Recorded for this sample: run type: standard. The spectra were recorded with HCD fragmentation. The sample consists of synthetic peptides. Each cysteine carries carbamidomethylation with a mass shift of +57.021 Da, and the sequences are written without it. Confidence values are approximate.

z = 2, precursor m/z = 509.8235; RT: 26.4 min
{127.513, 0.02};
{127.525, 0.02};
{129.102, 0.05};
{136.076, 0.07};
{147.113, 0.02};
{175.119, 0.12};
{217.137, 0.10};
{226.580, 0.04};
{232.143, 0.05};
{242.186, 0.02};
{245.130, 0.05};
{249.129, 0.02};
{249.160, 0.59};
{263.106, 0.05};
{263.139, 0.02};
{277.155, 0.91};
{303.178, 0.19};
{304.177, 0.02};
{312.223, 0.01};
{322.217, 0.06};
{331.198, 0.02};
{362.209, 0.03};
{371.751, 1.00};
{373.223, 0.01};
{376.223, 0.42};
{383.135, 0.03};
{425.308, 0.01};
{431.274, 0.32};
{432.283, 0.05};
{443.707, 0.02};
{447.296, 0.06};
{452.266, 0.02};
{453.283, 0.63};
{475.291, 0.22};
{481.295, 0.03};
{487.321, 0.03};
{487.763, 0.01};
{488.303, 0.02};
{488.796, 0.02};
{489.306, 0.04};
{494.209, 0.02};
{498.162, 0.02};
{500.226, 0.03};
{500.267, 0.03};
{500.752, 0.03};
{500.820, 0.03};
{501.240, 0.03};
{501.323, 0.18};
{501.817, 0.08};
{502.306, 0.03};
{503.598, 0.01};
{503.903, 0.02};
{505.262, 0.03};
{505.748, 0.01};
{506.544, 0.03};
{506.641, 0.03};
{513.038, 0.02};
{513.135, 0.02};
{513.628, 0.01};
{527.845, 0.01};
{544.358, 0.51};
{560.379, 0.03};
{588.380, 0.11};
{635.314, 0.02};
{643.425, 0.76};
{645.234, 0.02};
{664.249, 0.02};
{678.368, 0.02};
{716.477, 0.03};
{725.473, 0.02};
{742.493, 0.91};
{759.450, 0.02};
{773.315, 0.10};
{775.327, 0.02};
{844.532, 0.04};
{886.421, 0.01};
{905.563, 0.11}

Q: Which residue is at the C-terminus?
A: Arginine, R.

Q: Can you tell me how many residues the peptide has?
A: Number of residues: 8.

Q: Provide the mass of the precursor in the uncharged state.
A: Result 1017.632 Da; calc: (m/z − 1.00728) × 2.

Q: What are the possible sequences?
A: IYVVLKQR - 99%

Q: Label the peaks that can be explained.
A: 136.076 imm Y | 175.119 y1 | 242.186 internal-LK | 249.160 a2 | 263.139 internal-YV | 277.155 b2 | 303.178 y2 | 322.217 y5^2 | 362.209 internal-YVV | 371.751 y6^2 | 376.223 b3 | 431.274 y3 | 447.296 a4 | 453.283 y7^2 | 475.291 b4 | 500.820 precursor-18^2 | 544.358 y4 | 560.379 a5 | 588.380 b5 | 643.425 y5 | 716.477 b6 | 725.473 y6-17 | 742.493 y6 | 844.532 b7 | 905.563 y7

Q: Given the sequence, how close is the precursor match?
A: The computed m/z is 509.8240; the error is therefore -1.0 ppm.

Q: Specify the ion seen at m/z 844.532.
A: It is b7 at m/z 844.532: the first 7 residues (IYVVLKQ), charge 1+.